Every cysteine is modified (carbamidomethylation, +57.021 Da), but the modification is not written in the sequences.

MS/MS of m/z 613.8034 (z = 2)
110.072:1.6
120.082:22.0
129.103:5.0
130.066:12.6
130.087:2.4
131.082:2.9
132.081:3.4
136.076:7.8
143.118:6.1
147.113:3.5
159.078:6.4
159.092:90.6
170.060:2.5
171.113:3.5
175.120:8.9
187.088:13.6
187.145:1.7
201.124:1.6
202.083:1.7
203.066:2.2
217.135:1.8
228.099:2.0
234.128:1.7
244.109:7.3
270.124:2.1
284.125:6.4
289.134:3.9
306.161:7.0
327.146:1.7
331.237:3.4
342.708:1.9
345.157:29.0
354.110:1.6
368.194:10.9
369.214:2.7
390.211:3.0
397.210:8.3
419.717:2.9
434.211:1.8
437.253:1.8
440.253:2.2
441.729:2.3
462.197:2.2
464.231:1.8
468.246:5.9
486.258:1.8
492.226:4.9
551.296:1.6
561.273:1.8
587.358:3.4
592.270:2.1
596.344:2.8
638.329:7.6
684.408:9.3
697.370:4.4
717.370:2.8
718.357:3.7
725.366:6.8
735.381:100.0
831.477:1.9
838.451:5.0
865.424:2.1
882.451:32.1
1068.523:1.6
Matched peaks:
* 175.120 = y1 +R
* 437.253 = y3 +YV
* 551.296 = y4 +N
* 638.329 = y5 +S
* 735.381 = y6 +P
* 368.194 = y6++
* 882.451 = y7 +F
* 441.729 = y7++
* 1068.523 = y8 +W
* 159.078 = b2 +TG
* 345.157 = b3 +W
* 492.226 = b4 +F
* 717.370 = y6-H2O
* 718.357 = y6-NH3
* 865.424 = y7-NH3
* 327.146 = b3-H2O
* 131.082 = a2
* 464.231 = a4
* 202.083 = int. SN
* 244.109 = int. GW
* 462.197 = int. PSNY
* 561.273 = int. PSNYV
* 120.082 = imm(F)
* 136.076 = imm(Y)
* 159.092 = imm(W)
Putative IDs:
  TGWFPSNYVR (prob. 0.99)
Formula: C58H79N15O15
Theoretical neutral mass: 1225.5880 Da
Backbone bonds with an ion: 7 of 9
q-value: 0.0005
Precursor neutral mass: 1225.592 Da
Order not shown by the fragments: T1-G2, Y8-V9

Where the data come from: Sample from Homo sapiens. The protease here was trypsin. Spectra were recorded on Q Exactive using HCD fragmentation.